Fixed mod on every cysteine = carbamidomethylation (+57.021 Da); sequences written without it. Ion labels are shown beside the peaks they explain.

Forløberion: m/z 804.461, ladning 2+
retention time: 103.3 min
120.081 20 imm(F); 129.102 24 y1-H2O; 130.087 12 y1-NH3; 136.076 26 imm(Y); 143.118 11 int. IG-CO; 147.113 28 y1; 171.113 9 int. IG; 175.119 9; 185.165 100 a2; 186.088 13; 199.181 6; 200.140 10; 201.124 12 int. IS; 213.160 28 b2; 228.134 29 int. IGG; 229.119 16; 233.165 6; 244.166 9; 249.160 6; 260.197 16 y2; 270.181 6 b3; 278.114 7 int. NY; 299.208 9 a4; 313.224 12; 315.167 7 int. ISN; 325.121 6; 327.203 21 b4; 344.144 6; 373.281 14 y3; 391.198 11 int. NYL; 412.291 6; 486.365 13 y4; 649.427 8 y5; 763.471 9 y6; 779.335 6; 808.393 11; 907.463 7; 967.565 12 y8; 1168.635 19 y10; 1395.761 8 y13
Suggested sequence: VIGGISNGFNYLLLK (high)
Modifications: none
Theoretical neutral mass: 1606.9083 Da
Neutral mass: 1606.907 Da
Order not fixed by the main ion series: V1-I2, S6-N7, G8-F9

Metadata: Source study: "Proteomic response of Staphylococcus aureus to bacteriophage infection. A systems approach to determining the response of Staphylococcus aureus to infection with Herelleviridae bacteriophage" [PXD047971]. Material from Staphylococcus aureus was analysed. Cells were lysed with lysostaphin and deoxycholate, reduced with TCEP, alkylated with chloroacetamide, precipitated with chloroform-methanol, digested with trypsin and desalted on C18. Analysis was by nanoLC reversed-phase C18 on a Q Exactive HF-X with nano-ESI. Sample details: strain: SA191REV (sequence type 239); material: cells; medium: LB. Cleavage enzyme: trypsin.